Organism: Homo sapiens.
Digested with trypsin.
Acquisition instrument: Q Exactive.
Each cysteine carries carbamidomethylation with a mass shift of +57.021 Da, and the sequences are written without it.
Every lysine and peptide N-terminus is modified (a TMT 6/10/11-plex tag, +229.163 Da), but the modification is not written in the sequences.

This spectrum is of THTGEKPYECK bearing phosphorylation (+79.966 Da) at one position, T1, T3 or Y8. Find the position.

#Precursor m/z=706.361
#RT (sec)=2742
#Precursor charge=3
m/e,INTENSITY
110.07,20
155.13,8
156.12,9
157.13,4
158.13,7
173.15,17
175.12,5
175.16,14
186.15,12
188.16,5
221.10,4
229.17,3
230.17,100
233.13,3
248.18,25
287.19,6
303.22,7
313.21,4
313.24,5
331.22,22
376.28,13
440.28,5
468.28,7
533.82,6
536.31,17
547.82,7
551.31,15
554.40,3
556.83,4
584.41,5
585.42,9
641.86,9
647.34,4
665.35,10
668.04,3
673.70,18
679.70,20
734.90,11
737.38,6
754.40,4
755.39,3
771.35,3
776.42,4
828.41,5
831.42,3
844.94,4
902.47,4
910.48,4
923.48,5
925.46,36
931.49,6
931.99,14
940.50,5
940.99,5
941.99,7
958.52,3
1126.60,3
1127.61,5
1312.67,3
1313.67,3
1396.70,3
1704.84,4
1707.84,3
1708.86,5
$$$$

Placement on T3 fits b1 at 331.22 and b2 at 468.28; placement on T1 does not. For y6 2+ at 641.86, y8 2+ at 734.90 and y5 at 925.46, T3 gives a match and placement on Y8 gives none. Result: site T3, THT(+79.97)GEKPYECK.

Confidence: secure
Labelled peaks:
imm H 110.07
cleaved tag 230.17
a1 303.22
b1 331.22
y1 376.28
a2 440.28
b2 468.28
y2 536.31
b6-H3PO4 2+ 547.82
b3-H3PO4 551.31
y6 2+ 641.86
y3-H2O 647.34
y3 665.35
precursor-H3PO4 3+ 673.70
y8 2+ 734.90
b5-H3PO4 737.38
y9-H3PO4 2+ 776.42
y4 828.41
y10-H3PO4 2+ 844.94
y5 925.46